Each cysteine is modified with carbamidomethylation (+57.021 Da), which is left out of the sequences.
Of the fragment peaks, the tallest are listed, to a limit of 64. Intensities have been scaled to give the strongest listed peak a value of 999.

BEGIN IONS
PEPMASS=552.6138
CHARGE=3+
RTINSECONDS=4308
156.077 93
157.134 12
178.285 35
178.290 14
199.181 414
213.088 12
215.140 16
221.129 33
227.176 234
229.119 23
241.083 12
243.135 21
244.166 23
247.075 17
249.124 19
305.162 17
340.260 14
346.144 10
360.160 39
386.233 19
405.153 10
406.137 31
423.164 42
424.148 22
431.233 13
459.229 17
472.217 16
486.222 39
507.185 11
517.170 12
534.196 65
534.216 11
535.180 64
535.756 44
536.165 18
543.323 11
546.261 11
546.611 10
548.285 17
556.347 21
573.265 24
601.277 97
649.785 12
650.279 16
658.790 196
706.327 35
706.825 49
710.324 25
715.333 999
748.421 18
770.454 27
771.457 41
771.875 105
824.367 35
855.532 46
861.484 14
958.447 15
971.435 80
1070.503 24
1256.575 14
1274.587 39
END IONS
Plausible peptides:
  IILDMVFNHTSTQH 99%
Precursor mass error: +3.5 ppm | Backbone bonds with an ion: 11 of 13 | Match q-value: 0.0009 | From protein: Trehalose-6-phosphate hydrolase (treC, P28904) | Organism: Escherichia coli | Termini: one end was not made by the enzyme
Fragment ions:
ion	m/z
y1	156.08
a2	199.18
b2	227.18
internal LD	229.12
internal DM	247.08
b3	340.26
internal DMV	346.14
internal LDM	360.16
internal LDMV	459.23
y4	472.22
y8++	486.22
y9++	535.76
precursor-H2O+++	546.61
y5	573.27
y10++	601.28
y11-H2O++	649.79
y11-NH3++	650.28
y11++	658.79
y12-H2O++	706.33
y12-NH3++	706.83
y6	710.32
y12++	715.33
y13++	771.88
y7	824.37
y8	971.44
y9	1070.50

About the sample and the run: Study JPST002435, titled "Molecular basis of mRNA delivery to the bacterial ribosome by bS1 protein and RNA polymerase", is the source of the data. Species sampled: Escherichia coli. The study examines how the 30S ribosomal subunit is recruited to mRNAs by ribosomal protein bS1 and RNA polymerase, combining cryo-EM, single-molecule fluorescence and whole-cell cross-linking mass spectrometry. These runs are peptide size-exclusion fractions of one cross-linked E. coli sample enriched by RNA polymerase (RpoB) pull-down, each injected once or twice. Sample conditions: fraction: peptide SEC fraction 11. Peptides were generated by digestion with trypsin. MS/MS on Orbitrap Fusion Lumos, fragmentation by HCD.